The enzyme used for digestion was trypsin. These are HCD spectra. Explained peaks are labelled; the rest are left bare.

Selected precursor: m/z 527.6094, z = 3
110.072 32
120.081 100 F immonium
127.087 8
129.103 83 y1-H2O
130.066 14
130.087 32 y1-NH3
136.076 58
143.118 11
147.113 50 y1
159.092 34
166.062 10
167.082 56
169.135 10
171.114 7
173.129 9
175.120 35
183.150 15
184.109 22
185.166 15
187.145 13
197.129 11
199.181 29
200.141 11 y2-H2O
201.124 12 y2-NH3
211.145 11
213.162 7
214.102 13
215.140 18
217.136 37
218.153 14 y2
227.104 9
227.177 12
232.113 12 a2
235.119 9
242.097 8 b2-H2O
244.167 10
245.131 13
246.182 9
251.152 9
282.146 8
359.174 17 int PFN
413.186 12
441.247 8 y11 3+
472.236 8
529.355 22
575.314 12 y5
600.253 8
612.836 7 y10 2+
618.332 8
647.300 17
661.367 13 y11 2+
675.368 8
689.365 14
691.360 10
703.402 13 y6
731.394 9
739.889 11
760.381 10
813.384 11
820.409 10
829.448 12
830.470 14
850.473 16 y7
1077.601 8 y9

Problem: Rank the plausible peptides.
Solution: QMPFNLFKEEVAK
Match confidence: firm, 99%
Competing matches: none found